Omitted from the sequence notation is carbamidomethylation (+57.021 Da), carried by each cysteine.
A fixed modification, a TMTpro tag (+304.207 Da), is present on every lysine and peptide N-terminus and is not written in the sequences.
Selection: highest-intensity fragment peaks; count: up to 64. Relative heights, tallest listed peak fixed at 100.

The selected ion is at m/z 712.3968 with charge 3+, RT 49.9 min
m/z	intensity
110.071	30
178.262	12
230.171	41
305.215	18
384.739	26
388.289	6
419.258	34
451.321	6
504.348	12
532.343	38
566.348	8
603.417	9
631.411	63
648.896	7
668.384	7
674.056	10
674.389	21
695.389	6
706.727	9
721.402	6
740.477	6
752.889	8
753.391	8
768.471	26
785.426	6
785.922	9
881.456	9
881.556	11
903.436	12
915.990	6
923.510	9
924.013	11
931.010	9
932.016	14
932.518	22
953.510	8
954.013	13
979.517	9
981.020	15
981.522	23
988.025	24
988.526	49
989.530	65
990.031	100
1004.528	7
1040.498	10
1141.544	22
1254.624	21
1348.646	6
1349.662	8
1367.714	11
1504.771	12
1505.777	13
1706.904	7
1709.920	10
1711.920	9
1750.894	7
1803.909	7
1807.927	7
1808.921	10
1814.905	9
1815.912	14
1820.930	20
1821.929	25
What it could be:
- NLVHIITHGEEKD and a sodium ion in place of a proton (+21.982 Da), position not fixed by the fragments 0.90
Source protein: Myosin regulatory light chain 2, ventricular/cardiac muscle isoform (Myl2, P51667) | Taxon: Mus musculus | Measured neutral mass: 2134.169 Da
Peak assignments:
566.348,y2
695.389,y3
903.436,y5
1040.498,y6
1141.544,y7
1254.624,y8
1367.714,y9
1504.771,y10
752.889,y10++
419.258,b1
532.343,b2
631.411,b3
768.471,b4
384.739,b4++
881.556,b5
785.426,b11++
504.348,a2
603.417,a3
740.477,a4
706.727,precursor-NH3+++
110.071,immonium H
305.215,cleaved tag
753.391,y10++ isotope
785.922,b11++ isotope
1505.777,y10 isotope

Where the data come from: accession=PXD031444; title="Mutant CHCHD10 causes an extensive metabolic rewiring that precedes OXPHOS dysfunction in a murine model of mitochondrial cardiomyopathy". The biological source of the sample is Mus musculus. Sample conditions: material: heart. Digestion enzyme: trypsin. The peptide ions were fragmented by HCD; the mass spectrometer was Orbitrap Fusion Lumos.